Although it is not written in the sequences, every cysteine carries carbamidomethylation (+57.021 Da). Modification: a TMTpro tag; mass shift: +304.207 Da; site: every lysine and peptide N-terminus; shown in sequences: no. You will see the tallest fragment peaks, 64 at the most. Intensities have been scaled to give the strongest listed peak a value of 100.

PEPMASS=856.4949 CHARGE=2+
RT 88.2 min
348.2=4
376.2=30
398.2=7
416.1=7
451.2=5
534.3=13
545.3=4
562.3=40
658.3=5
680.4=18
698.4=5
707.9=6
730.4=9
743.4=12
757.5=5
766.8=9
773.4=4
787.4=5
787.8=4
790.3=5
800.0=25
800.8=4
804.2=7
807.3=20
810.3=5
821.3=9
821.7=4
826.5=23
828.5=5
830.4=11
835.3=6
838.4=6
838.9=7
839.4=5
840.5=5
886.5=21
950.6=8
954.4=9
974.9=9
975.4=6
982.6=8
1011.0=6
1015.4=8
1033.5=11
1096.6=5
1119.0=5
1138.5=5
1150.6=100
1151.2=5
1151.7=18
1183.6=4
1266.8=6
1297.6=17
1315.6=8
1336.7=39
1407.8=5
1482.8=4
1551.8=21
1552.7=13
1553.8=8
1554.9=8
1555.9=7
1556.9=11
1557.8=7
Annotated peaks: y5 = 545.3, y6 +L = 658.3, y8 +PA = 826.5, y10 +GV = 982.6, y12 +PA = 1150.6, y13 +W = 1336.7, b1 +A = 376.2, b2 +W = 562.3, b4 +PA = 730.4, b5 +G = 787.4, b6 +V = 886.5, b10 = 1266.8, a1 = 348.2, a2 = 534.3
Ranking:
1. AWPAGVPALVEAAR (prob. 99%)
PTMs: only the fixed ones; Chemical formula: C73[13C]7H127N19[15N]2O20; Monoisotopic mass: 1710.9742 Da; Protein: Malonyl CoA-acyl carrier protein transacylase (KY5_7334, A0A291QLB3); Species: Streptomyces formicae; Order not fixed by the main ion series: P3-A4, P7-A8, E11-R14

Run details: Source organism: Streptomyces formicae. Sample conditions: material: whole-cell biomass; medium: SFM agar; time: 5 days growth. The protein sample was treated with trypsin for digestion. Fragment spectra were generated by CID and measured on Orbitrap Eclipse. Fragment m/z values are accurate only to about 0.5.